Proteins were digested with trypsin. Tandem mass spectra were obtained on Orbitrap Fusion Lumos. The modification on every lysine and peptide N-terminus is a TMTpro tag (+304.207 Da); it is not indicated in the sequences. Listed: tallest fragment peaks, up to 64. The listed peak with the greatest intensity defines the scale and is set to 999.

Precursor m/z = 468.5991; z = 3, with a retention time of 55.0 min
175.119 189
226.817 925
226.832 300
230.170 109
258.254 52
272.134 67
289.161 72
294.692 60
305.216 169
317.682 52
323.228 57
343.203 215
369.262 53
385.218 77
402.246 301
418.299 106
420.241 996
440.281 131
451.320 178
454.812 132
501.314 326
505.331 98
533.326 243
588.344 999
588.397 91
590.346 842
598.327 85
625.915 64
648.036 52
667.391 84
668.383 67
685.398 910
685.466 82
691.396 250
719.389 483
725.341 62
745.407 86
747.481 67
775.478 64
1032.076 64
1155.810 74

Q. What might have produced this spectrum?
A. DIGEPSVLNR
Posterior probability: 99%

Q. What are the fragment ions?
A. 175.119 y1, 289.161 y2, 402.246 y3, 501.314 y4, 588.344 y5, 685.398 y6, 343.203 y6²⁺, 420.241 b1, 533.326 b2, 590.346 b3, 719.389 b4, 272.134 y2-NH3, 385.218 y3-NH3, 667.391 y6-H2O, 505.331 a2, 691.396 a4, 305.216 tag ion

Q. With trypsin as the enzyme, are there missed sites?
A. Zero missed sites.

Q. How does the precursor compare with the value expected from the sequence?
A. Error +1.0 ppm vs. calculated m/z 468.5986.

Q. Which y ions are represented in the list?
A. y1, y2, y3, y4, y5 and y6.